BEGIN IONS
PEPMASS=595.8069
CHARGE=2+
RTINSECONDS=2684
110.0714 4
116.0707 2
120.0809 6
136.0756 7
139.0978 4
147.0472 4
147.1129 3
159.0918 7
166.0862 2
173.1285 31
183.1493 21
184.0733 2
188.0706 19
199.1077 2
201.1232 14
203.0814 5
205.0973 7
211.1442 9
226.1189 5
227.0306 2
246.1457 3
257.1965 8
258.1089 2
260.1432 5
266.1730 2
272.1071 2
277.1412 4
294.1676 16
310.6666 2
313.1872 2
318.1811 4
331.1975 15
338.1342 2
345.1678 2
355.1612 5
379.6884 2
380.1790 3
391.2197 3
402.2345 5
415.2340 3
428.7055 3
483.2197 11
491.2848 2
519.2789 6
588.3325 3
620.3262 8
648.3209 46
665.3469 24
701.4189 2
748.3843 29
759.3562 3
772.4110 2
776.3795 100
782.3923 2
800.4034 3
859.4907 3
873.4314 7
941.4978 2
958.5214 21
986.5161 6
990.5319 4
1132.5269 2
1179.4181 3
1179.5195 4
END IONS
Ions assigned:
  205.0973 y1+ +W
  318.1811 y2+ +L
  415.2340 y3+ +P
  294.1676 b2+ +RH
  391.2197 b3+ +P
  519.2789 b4+ +Q
  260.1432 b4++
  648.3209 b5+ +E
  776.3795 b6+ +Q
  873.4314 b7+ +P
  986.5161 b8+ +L
  277.1412 b2-NH3+
  759.3562 b6-NH3+
  379.6884 b6-H2O++
  380.1790 b6-NH3++
  428.7055 b7-NH3++
  266.1730 a2+
  491.2848 a4+
  620.3262 a5+
  748.3843 a6+
  958.5214 a8+
  183.1493 int. PL-CO
  211.1442 int. PL
  226.1189 int. PQ
  258.1089 int. QE
  355.1612 int. PQE
  483.2197 int. PQEQ
  110.0714 imm. H
  159.0918 imm. W
Candidate: RHPQEQPLW
Estimated confidence: 0.99
PTMs: none; Chemical formula: C54H79N17O14; Monoisotopic mass: 1189.5992 Da; Intensity explained: 63%; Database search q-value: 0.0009; Organism: Homo sapiens; Precursor neutral mass: 1189.599 Da; Residues the ladder does not order: R1-H2

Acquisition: The sample was prepared from Homo sapiens. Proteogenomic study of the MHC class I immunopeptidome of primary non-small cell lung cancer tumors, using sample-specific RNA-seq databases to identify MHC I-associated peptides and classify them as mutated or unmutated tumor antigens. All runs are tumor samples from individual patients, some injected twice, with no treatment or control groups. Recorded for this sample: material: lung tumor tissue; clinical group: non-small cell lung carcinoma; extract: MHC class I immunoprecipitation (W6/32), eluted peptides. Protease digestion: not performed. MS/MS acquired on orbitrap.